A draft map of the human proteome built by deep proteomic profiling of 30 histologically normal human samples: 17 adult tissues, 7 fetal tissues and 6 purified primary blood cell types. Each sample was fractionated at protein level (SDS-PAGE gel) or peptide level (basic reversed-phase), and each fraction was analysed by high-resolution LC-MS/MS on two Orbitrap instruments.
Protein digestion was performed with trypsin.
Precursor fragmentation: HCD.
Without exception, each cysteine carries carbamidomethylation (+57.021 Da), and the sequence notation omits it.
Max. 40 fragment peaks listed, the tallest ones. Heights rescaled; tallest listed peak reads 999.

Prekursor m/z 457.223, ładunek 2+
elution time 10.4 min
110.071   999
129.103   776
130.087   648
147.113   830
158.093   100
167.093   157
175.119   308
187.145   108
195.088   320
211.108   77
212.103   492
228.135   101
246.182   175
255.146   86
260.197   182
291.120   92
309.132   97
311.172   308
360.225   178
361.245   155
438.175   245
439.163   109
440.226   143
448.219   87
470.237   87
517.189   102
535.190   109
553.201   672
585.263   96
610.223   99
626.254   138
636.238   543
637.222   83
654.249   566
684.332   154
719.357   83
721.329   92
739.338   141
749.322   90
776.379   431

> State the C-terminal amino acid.
That is lysine (K).

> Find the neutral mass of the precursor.
Taking the proton mass 1.00728 off the m/z and then multiplying by 2 gives 912.431 Da.

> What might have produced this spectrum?
* HGNEDTIK, confident

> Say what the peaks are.
| m/z | ion |
|---|---|
| 110.07 | imm. H |
| 147.11 | y1 |
| 129.10 | y1-H2O |
| 553.20 | b5 |
| 130.09 | y1-NH3 |
| 654.25 | b6 |
| 636.24 | b6-H2O |
| 776.38 | y7 |
| 195.09 | b2 |
| 438.18 | b4 |
| 260.20 | y2 |
| 167.09 | a2 |
| 361.25 | y3 |
| 626.25 | a6 |
| 535.19 | b5-H2O |
| 309.13 | b3 |
| 291.12 | b3-H2O |
| 749.32 | b7-H2O |
| 448.22 | parent-H2O++ |
| 719.36 | y6 |
| 637.22 | b6-NH3 |

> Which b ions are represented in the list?
b2, b3, b4, b5 and b6.

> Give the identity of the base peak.
That peak, m/z 110.071, is imm. H: the immonium ion of histidine.